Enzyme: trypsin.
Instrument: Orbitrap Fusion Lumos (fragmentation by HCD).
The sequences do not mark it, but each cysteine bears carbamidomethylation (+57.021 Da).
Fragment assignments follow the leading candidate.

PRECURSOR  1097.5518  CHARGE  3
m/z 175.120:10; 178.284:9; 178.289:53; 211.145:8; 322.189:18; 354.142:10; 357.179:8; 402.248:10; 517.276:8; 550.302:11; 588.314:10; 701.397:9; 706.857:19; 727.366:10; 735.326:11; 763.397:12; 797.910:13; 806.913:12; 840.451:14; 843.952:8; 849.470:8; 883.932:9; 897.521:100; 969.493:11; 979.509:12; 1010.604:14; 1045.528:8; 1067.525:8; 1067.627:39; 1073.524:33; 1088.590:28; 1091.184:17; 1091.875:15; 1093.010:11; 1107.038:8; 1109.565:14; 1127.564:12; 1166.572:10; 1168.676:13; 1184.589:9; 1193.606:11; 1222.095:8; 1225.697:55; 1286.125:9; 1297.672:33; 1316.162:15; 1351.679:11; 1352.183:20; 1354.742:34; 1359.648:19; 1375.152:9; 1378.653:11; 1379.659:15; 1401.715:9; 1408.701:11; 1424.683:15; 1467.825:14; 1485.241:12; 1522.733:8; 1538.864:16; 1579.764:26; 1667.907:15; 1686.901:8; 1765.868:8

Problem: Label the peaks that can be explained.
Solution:
175.120 y1+
322.189 y2+
550.302 y4+
979.509 y8+
1193.606 y10+
1408.701 y12+
1522.733 y13+
1579.764 y14+
1765.868 y16+
1109.565 y20++
735.326 b5+
1073.524 b8+
706.857 b11++
763.397 b12++
806.913 b13++
1107.038 b19++
1222.095 b21++
1286.125 b22++
1485.241 b26++
1351.679 y24-NH3++
797.910 b13-H2O++
1045.528 a8+
1091.875 p-NH3+++
1352.183 y24-NH3++ M+1

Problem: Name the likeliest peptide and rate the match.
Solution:
1) YRHDYPQLPIELSVGNSQDVMQAVLDFR, firm

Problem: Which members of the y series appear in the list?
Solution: y1, y2, y4, y8, y10, y12, y13, y14, y16 and y20.